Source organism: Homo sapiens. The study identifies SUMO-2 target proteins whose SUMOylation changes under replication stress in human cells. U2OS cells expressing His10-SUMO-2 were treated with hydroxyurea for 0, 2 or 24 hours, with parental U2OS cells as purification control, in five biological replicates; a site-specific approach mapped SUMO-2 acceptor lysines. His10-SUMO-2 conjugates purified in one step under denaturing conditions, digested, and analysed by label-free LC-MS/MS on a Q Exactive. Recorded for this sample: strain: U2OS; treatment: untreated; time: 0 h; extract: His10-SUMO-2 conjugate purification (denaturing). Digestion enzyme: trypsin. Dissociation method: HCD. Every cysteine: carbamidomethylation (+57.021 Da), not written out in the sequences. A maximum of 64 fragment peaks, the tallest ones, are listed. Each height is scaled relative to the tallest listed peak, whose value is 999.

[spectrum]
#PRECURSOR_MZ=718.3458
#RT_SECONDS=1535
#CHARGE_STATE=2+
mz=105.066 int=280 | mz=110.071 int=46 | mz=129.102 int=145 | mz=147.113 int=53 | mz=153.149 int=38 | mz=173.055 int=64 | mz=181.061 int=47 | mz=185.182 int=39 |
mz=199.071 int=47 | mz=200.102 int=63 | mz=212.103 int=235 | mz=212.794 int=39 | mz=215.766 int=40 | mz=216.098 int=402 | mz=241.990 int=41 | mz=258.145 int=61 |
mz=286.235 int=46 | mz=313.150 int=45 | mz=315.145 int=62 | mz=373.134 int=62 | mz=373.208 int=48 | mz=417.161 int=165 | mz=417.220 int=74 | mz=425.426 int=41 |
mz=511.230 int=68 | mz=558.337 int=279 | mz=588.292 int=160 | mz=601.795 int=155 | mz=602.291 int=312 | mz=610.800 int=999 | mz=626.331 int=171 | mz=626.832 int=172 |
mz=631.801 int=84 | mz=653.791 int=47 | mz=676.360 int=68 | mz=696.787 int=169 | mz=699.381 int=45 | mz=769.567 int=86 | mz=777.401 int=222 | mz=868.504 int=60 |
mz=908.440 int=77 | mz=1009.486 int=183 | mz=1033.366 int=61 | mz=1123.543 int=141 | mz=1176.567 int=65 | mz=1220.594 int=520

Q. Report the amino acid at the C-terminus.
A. Lysine (K)

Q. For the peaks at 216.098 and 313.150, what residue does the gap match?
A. Gap of 97.052 observed, consistent with residue mass 97.053 for proline (P).

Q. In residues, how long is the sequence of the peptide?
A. Its length is 13 residues.

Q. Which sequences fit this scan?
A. SQPNTMTSLQNSK
Assignment confidence: 99%

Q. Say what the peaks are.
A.
m/z 147.11: y1
m/z 676.36: y6
m/z 777.40: y7
m/z 908.44: y8
m/z 1009.49: y9
m/z 1123.54: y10
m/z 1220.59: y11
m/z 610.80: y11(2+)
m/z 216.10: b2
m/z 313.15: b3
m/z 129.10: y1-H2O
m/z 601.80: y11-H2O(2+)
m/z 602.29: y11-NH3(2+)
m/z 199.07: b2-NH3
m/z 212.10: internal PN

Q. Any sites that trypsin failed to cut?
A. Count: 0.

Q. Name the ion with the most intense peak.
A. The identity of the m/z 610.800 peak is y11(2+): the last 11 residues (PNTMTSLQNSK), charge 2+.